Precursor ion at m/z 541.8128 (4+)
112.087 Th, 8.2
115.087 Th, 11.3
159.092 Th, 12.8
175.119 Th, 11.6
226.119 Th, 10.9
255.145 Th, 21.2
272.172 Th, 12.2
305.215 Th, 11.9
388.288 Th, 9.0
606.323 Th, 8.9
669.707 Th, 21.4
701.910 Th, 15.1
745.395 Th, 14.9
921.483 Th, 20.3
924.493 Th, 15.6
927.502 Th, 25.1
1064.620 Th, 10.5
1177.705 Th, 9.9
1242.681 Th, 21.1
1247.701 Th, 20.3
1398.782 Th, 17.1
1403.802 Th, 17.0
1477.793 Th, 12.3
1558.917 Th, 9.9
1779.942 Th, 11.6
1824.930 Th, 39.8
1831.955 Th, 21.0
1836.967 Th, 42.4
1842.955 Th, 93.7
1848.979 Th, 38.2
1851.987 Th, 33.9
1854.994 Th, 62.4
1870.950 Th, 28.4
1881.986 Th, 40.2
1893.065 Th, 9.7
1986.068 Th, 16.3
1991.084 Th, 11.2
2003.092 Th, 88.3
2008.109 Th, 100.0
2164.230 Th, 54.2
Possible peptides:
* [TMTpro]-WDRPQIVC[Carbamidomethyl]TK[TMTpro]PR | 90%
Modified residues: a TMTpro tag on the N-terminus, carbamidomethylation on C8 and a TMTpro tag on K10; Elemental formula: C84[13C]14H160N24[15N]4O24S; Monoisotopic mass: 2163.2232 Da; Mass error: -0.5 ppm; Share of listed intensity explained: 20%; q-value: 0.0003; Source protein: Neurocan core protein (Ncan, P55067); Residues: 1205-1216; Species: Rattus norvegicus
Peak labels: 112.087: imm(R-NH3) | 159.092: imm(W) | 175.119: y1+ | 255.145: y2-NH3+ | 272.172: y2+ | 305.215: tag ion | 606.323: b2+ | 701.910: y9++ | 745.395: b3-NH3+ | 1064.620: y6+ | 1177.705: y7+ | 1558.917: y10+ | 1893.065: b10+ | 2164.230: parent+

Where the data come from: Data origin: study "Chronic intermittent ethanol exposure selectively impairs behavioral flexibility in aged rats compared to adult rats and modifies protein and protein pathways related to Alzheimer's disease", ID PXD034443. The origin of the sample is Rattus norvegicus. The sample: material: hippocampus; time: young adult (8 weeks old at start); tmt mix: ethanol gavage and water gavage rats; fraction: 15. The enzyme used for digestion was trypsin. The data come from Q Exactive HF.